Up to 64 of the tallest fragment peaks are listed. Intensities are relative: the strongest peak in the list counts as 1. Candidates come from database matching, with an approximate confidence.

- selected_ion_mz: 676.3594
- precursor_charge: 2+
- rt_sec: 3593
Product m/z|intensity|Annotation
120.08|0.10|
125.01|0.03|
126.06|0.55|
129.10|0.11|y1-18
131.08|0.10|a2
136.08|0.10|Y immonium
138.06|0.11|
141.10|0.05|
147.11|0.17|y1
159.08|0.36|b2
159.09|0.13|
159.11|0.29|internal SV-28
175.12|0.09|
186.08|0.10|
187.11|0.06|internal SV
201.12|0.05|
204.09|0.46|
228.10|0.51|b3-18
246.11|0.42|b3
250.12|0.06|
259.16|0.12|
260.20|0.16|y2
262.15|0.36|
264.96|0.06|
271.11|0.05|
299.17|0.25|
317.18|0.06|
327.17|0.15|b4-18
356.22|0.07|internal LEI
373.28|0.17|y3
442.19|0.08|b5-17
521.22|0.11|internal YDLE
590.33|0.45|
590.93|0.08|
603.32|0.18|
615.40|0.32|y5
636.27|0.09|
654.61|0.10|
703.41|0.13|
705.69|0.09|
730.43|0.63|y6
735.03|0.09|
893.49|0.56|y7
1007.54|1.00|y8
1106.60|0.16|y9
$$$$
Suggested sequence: TGSVNYDLEILK (confidence 0.99)
PTMs: none | Calculated mass: 1350.7031 Da | Mass error: +0.9 ppm | Backbone bonds with an ion: 9 of 11 | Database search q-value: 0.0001 | Protein's organism: Plasmodium falciparum

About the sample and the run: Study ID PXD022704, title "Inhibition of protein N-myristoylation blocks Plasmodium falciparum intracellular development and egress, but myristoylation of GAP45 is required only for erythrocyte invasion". The material is from Plasmodium falciparum 3D7. The sample: strain: 3D7; material: schizont-stage parasites (saponin-lysed infected erythrocytes); treatment: vehicle (DMSO); time: 11 hours labelling, 34 to 45 hours post-invasion; medium: RPMI 1640 with Albumax II; extract: YnMyr-labelled proteins, neutravidin enriched. The peptides come from proteins digested with trypsin. The experiment used Q Exactive as its mass spectrometer.